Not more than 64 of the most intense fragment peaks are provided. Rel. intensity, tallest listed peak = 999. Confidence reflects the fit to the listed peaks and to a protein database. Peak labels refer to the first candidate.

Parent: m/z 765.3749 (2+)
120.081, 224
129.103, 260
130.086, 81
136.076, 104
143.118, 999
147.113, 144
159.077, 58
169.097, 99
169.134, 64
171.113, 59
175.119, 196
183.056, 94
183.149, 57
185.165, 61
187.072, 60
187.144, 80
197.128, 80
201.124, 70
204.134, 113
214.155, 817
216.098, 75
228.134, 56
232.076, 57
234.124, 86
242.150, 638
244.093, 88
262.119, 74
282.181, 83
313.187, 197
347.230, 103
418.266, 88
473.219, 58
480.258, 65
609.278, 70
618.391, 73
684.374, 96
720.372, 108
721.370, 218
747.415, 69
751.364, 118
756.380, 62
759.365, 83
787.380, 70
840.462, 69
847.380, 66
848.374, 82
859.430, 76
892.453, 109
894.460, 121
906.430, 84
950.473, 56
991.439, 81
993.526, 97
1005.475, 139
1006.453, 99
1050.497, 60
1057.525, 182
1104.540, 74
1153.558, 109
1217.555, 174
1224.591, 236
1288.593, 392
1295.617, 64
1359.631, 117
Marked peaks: 147.113 (y(1) +K), 347.230 (y(3) +SL), 418.266 (y(4) +A), 894.460 (y(8)), 1057.525 (y(9) +Y), 1217.555 (y(10) +C[Carbamidomethyl]), 609.278 (y(10)(2+)), 1288.593 (y(11) +A), 1359.631 (y(12) +A), 171.113 (b(1) +[Carbamidomethyl]-L), 242.150 (b(2) +A), 313.187 (b(3) +A), 473.219 (b(4) +C[Carbamidomethyl]), 129.103 (y(1)-H2O), 130.086 (y(1)-NH3), 993.526 (y(9)-CH4SO), 1153.558 (y(10)-CH4SO), 1224.591 (y(11)-CH4SO), 143.118 (a(1)), 214.155 (a(2)), 159.077 (internal AS), 201.124 (internal SL), 232.076 (internal AC[Carbamidomethyl]), 136.076 (imm. Y)
Plausible peptides:
#1 [Carbamidomethyl]-LAAC[Carbamidomethyl]YM[Oxidation]ESLASLK (probable, 85%)
#2 none of these (unlikely, 15%)
Formula: C65H108N16O22S2
Monoisotopic mass: 1528.7266 Da
Precursor mass error: +5.7 ppm
Explained intensity: 59%
Bonds covered: 8 of 12
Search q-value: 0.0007
Precursor neutral mass: 1528.735 Da
Order taken from the database: M6-L9, S11-L12

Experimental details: Sample details: organism: Synechococcus; treatment: cyanophage infection. The digestion used trypsin. For these measurements the instrument was Q Exactive and fragmentation was done by HCD.